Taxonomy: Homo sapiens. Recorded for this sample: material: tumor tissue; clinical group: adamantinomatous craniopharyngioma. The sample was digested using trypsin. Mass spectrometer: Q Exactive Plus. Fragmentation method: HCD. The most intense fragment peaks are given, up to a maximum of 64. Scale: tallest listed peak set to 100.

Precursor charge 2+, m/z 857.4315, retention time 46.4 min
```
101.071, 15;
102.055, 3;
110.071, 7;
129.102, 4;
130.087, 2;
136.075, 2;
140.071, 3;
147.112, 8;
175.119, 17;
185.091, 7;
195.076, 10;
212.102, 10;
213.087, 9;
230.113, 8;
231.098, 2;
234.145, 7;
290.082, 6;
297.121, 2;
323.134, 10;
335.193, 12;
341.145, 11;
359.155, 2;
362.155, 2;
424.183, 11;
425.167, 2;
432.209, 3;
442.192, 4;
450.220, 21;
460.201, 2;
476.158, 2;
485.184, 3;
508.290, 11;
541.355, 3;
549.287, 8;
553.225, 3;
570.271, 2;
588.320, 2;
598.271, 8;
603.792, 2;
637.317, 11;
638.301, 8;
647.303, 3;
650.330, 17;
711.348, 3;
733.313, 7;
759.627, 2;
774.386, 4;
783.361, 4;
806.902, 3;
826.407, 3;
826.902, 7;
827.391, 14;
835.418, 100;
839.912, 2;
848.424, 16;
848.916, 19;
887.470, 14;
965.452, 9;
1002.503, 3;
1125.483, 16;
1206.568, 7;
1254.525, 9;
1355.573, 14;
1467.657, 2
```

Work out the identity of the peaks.
y1 at 175.119 | y4 at 508.290 | y6 at 774.386 | y7 at 887.470 | y8 at 1002.503 | y10^2 at 637.317 | y13^2 at 806.902 | b7 at 827.391 | b10 at 1206.568 | b10^2 at 603.792 | b11^2 at 647.303 | b11-18^2 at 638.301 | parent-18^2 at 848.424 | parent-17^2 at 848.916 | immonium E at 102.055 | immonium H at 110.071

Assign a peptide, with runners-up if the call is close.
TPLERDDLHESVFR
Chance of being right: 99%
Probable co-eluting peptide: ETQTEC[+57.0215]EWTVDTSK (2+, m/z 857.37): y1 at 147.112 | b2 at 231.098 | y2 at 234.145 | y3 at 335.193 | b3 at 359.155 | y4 at 450.220 | b4 at 460.201 | y5 at 549.287 | y6 at 650.330 | y8 at 965.452 | y9 at 1125.483 | y10 at 1254.525 | y11 at 1355.573